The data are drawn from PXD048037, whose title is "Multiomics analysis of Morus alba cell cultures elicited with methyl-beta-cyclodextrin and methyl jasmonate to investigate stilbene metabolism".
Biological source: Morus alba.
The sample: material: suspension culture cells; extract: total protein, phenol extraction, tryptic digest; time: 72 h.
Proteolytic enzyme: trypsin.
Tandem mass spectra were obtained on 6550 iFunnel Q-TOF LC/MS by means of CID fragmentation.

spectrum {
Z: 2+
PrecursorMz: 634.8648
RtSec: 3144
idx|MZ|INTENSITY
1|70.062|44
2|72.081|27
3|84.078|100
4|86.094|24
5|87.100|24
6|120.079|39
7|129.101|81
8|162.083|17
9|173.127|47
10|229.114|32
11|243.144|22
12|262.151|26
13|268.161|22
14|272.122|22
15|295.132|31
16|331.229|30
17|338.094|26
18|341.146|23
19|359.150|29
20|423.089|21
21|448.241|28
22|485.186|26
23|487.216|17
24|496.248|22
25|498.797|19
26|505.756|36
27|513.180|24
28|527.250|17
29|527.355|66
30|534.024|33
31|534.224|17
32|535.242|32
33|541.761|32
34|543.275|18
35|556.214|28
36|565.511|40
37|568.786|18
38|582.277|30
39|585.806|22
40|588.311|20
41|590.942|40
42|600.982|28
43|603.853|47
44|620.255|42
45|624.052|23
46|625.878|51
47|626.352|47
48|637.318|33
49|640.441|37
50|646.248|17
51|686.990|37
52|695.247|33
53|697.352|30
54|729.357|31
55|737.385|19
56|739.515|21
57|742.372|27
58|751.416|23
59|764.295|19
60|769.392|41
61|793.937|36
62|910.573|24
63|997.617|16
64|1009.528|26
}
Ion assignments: y3 at 331.229; y5 at 527.355; y6 at 640.441; y7 at 739.515; y9 at 910.573; y10 at 997.617; b2 at 272.122; b3 at 359.150; b7 at 742.372; b10 at 1009.528; y1-H2O at 129.101; b3-H2O at 341.146; precursor-NH3^2+ at 626.352; immonium P at 70.062; immonium V at 72.081; immonium L/I at 86.094
Best hit: (+27.99)-DKSGNVLPVALK (confidence 80%); else something unlisted (confidence 20%)
Neutral mass: 1267.715 Da